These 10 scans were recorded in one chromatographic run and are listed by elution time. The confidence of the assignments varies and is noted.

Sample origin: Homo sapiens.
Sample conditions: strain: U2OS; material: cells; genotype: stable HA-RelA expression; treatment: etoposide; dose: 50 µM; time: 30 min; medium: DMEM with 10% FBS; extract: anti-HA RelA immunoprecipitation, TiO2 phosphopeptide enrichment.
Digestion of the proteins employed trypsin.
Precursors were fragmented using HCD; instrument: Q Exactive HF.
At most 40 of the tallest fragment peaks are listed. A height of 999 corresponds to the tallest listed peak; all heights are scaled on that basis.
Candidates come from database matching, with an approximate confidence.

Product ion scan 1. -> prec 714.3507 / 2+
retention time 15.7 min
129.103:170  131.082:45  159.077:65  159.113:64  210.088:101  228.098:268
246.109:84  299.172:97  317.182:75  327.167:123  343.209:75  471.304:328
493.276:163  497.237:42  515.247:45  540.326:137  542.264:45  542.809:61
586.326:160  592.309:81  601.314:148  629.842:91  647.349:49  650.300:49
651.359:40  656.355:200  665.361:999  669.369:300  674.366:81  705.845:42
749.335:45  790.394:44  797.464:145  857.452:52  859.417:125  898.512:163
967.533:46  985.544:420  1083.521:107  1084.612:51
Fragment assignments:
y4 471.304
y9 1083.521
y9^2 542.264
b2 159.077
b3 246.109
b8 790.394
y1-H2O 129.103
y5-H3PO4 540.326
y6-H3PO4 669.369
y6-H2O 749.335
y7-H3PO4 797.464
y8-H3PO4 898.512
y9-H3PO4 985.544
y9-H3PO4^2 493.276
y10-H3PO4 1084.612
y10-H3PO4^2 542.809
y11-H3PO4^2 586.326
y12-H3PO4^2 629.842
b3-H2O 228.098
b4-H2O 327.167
b6-H2O 515.247
b9-H3PO4 859.417
b12-H3PO4^2 592.309
a2 131.082
parent-H3PO4^2 665.361
int(STK-H2O) 299.172
int(STK) 317.182
Top candidate: ASSVSTKES[Phospho]PARK
Confidence: almost certain
Also possible: none found
Source protein: Treacle protein (TCOF1, Q13428)
Measured neutral mass: 1426.687 Da

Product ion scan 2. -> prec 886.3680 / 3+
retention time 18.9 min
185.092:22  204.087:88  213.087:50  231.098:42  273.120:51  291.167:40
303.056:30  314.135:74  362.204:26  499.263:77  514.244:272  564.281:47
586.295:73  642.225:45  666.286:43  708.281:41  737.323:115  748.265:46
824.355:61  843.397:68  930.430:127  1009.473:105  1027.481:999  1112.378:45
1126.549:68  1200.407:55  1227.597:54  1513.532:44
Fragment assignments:
y3 291.167
y4 362.204
y5 499.263
y6 586.295
y8 843.397
y9 930.430
y10 1027.481
y10^2 514.244
y11 1126.549
y12 1227.597
b3 273.120
b11 1200.407
y10-H2O 1009.473
b12-H2O^2 642.225
b14-H2O 1513.532
int(PS) 185.092
int(TE-H2O) 213.087
int(TE) 231.098
int(PSE) 314.135
int(PSEQSH) 666.286
Top candidate: GNTES[Phospho]KTDGDDTETVPSEQSHASGK
Confidence: about even
Also possible: GNTESKT[Phospho]DGDDTETVPSEQSHASGK, less likely
Measured neutral mass: 2656.082 Da

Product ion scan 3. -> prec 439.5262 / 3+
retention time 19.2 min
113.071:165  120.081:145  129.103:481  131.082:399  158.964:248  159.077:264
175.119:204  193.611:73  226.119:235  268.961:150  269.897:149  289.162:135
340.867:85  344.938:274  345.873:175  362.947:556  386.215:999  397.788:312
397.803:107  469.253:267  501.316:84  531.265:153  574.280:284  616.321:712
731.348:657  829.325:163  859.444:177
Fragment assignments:
y1 175.119
y2 289.162
y3 386.215
y3^2 193.611
y6 829.325
b2 159.077
y4-H3PO4 469.253
y5-H3PO4 616.321
y6-H3PO4 731.348
y7-H3PO4 859.444
y10-H3PO4^2 574.280
a2 131.082
immonium F 120.081
Top candidate: ASSNKDFT[Phospho]PNR
Confidence: almost certain
Also possible: none found
Source protein: E3 ubiquitin-protein ligase RBBP6 (RBBP6, Q7Z6E9)
Measured neutral mass: 1315.557 Da

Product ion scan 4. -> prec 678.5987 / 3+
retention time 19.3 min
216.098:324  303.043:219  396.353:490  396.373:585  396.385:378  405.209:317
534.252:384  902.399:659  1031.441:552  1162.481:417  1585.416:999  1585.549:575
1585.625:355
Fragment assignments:
y3 405.209
y4 534.252
b2 216.098
y8-H3PO4 902.399
y9-H3PO4 1031.441
y10-H3PO4 1162.481
Top candidate: TNDGEEKMEGNS[Phospho]QETER
Confidence: highly likely
Also possible: none found
Source protein: snRNA-activating protein complex subunit 1 (SNAPC1, Q16533)
Measured neutral mass: 2032.774 Da

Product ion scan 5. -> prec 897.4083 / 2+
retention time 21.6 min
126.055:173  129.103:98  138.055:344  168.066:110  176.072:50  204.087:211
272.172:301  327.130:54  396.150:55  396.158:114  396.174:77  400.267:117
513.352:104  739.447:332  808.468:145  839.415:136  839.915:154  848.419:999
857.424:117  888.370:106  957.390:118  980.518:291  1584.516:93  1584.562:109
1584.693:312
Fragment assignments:
y2 272.172
y3 400.267
y4 513.352
y6 739.447
b3 327.130
b9 888.370
y7-H3PO4 808.468
y9-H3PO4 980.518
b4-H2O 396.150
b10-H3PO4 957.390
parent-H3PO4^2 848.419
Top candidate: [Gln->pyro-Glu]-QQSSSSKGDS[Phospho]PELKPR
Confidence: highly likely
Also possible: none found
Source protein: Disabled homolog 2-interacting protein (DAB2IP, Q5VWQ8)
Measured neutral mass: 1792.802 Da

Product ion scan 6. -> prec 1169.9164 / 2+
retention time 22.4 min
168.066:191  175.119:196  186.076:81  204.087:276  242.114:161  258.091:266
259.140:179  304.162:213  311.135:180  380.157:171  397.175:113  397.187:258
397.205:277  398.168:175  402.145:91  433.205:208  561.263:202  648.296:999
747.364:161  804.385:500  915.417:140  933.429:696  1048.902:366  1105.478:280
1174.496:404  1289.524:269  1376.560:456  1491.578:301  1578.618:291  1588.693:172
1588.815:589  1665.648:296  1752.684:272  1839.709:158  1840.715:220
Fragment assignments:
y1 175.119
y2 304.162
y3 433.205
y4 561.263
y5 648.296
y6 747.364
y7 804.385
y8 933.429
y10 1105.478
b3 242.114
b4 402.145
y8-H2O 915.417
y11-H3PO4 1174.496
y12-H3PO4 1289.524
y13-H3PO4 1376.560
y14-H3PO4 1491.578
y15-H3PO4 1578.618
y16-H3PO4 1665.648
y17-H3PO4 1752.684
y18-H3PO4 1839.709
y20-H3PO4^2 1048.902
int(PC[Carbamidomethyl]) 258.091
y18-H3PO4+i 1840.715
Top candidate: SGPC[Carbamidomethyl]SSSSDSDS[Phospho]GDEGVSQEER
Confidence: almost certain
Also possible: none found
Source protein: Isoform 2 of NF-kappa-B inhibitor beta (NFKBIB, Q15653-2)
Measured neutral mass: 2337.818 Da

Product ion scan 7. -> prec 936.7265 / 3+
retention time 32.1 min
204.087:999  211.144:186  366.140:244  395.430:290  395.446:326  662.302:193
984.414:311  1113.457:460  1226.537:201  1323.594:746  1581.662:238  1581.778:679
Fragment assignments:
y8 984.414
y9 1113.457
y10 1226.537
y11 1323.594
y11^2 662.302
Top candidate: AEQDS[Phospho]DNKSSTEIPLETC[Carbamidomethyl]C[Carbamidomethyl]SSELK
Confidence: less likely
Also possible: AEQDSDNKSS[Phospho]TEIPLETC[Carbamidomethyl]C[Carbamidomethyl]SSELK, less likely; AEQDSDNKS[Phospho]STEIPLETC[Carbamidomethyl]C[Carbamidomethyl]SSELK, less likely; AEQDSDNKSST[Phospho]EIPLETC[Carbamidomethyl]C[Carbamidomethyl]SSELK, less likely
Measured neutral mass: 2807.158 Da

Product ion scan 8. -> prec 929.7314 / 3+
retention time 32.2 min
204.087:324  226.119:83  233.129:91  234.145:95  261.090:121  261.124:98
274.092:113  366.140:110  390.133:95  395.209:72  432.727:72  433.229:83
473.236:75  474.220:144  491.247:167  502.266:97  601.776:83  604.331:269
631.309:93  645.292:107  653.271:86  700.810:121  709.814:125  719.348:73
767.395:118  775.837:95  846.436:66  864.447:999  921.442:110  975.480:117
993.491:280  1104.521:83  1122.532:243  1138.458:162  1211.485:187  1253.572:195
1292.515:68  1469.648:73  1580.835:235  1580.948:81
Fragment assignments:
y2 234.145
y4 491.247
y5 604.331
y6 767.395
y7 864.447
y7^2 432.727
y8 993.491
y9 1122.532
y10 1253.572
y12 1469.648
b6 719.348
b8 921.442
y4-H2O 473.236
y4-NH3 474.220
y7-H2O 846.436
y8-H2O 975.480
y9-H2O 1104.521
int(PQ) 226.119
int(PY-CO) 233.129
int(EM) 261.090
int(PY) 261.124
int(EME) 390.133
int(PYLQ) 502.266
int(PYLQE) 631.309
Top candidate: LPQQDHTTT[Phospho]TDSEMEEPYLQESK
Confidence: about even
Also possible: LPQQDHTTTT[Phospho]DSEMEEPYLQESK, less likely; LPQQDHTTTTDS[Phospho]EMEEPYLQESK, less likely; LPQQDHTT[Phospho]TTDSEMEEPYLQESK, less likely
Source protein: Polyhomeotic-like protein 2 (PHC2, Q8IXK0)
Measured neutral mass: 2786.172 Da

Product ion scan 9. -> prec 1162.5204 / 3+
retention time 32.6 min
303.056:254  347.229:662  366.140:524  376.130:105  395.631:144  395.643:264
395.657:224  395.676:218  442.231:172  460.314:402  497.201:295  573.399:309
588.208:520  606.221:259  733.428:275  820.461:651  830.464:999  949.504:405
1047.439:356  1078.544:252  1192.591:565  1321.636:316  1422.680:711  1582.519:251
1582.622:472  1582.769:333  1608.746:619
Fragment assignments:
y3 347.229
y4 460.314
y5 573.399
y6 733.428
y7 820.461
y8 949.504
y9 1078.544
y10 1192.591
y11 1321.636
y12 1422.680
y14 1608.746
b6 606.221
b11 1047.439
b6-H2O 588.208
int(SGC[Carbamidomethyl]A) 376.130
int(PTSGV) 442.231
Top candidate: TESGC[Carbamidomethyl]APTSGVTQTNGNNTGETENEESC[Carbamidomethyl]LLISK
Confidence: highly likely
Also possible: none found
Source protein: E3 ubiquitin-protein ligase RNF168 (RNF168, Q8IYW5)
Measured neutral mass: 3484.539 Da

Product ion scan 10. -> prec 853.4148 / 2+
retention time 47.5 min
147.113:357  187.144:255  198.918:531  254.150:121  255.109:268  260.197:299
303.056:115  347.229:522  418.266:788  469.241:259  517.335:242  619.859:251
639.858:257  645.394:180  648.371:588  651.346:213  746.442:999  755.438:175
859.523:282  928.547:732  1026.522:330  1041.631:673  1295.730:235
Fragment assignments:
y1 147.113
y2 260.197
y3 347.229
y4 418.266
y5 517.335
y6 645.394
y7 746.442
y8 859.523
y9 1026.522
y9-H3PO4 928.547
y10-H3PO4 1041.631
b3-H3PO4 254.150
b5-H3PO4 469.241
Top candidate: LT[Phospho]GSQLS[Phospho]ITQVASIK
Confidence: more likely than not
Also possible: LTGS[Phospho]QLS[Phospho]ITQVASIK, less likely
Source protein: Ras GTPase-activating protein nGAP (RASAL2, Q9UJF2)
Measured neutral mass: 1704.815 Da